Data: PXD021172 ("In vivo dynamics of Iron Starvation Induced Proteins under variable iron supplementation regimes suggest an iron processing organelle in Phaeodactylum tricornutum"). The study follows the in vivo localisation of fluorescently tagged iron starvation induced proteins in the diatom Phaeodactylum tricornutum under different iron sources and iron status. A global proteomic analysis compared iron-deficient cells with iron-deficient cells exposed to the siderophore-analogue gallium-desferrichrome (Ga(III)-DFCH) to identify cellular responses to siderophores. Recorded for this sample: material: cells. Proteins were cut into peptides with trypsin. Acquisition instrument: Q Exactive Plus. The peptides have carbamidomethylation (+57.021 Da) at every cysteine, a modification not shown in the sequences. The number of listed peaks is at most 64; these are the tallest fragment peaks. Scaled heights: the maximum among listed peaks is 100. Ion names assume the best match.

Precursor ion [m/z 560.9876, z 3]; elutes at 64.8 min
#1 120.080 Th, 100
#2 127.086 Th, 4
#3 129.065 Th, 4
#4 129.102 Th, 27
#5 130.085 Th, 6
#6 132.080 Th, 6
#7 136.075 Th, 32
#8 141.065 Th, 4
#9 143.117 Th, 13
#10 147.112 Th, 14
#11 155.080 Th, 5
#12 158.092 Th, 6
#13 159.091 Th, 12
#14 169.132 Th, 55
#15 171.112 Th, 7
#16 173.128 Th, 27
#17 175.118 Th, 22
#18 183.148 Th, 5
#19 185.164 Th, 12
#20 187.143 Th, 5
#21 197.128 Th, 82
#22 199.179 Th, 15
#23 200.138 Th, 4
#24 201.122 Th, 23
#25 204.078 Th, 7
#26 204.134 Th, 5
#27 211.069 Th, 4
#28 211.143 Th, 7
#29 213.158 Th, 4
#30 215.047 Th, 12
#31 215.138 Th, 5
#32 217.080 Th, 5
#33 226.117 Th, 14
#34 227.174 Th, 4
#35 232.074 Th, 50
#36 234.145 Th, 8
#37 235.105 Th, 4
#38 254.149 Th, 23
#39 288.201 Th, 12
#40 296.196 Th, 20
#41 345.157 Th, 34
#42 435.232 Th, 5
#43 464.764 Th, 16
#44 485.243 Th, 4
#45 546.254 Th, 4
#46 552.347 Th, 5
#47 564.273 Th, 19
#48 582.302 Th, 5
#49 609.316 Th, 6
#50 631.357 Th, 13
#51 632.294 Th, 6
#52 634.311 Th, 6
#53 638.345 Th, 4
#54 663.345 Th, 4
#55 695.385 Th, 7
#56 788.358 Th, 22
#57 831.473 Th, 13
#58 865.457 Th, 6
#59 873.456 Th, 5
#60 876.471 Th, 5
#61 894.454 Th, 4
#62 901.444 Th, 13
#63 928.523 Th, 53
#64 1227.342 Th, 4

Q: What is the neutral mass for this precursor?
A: A neutral mass of 1679.941 Da follows from (m/z − 1.00728) × 3.

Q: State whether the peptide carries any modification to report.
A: No, nothing to report.

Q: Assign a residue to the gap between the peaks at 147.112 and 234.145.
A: The spacing comes out at 87.033. That corresponds to serine (S), residue mass 87.032.

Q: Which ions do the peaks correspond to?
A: 147.112 is y1 +K, 234.145 is y2 +S, 631.357 is y5 +HFL, 831.473 is y7 +SI, 928.523 is y8 +P, 464.764 is y8++, 232.074 is b2 +AC, 345.157 is b3 +L, 129.102 is y1-H2O, 130.085 is y1-NH3, 204.078 is a2, 296.196 is internal PVV, 435.232 is internal PSIH, 582.302 is internal PSIHF, 695.385 is internal PSIHFL, 120.080 is F immonium

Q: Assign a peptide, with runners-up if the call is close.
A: ACLLPVVPSIHFLSK - very high, 99%

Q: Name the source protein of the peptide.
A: Uncharacterized protein (PHATRDRAFT_33756, B7FTS3), residues 663 to 677.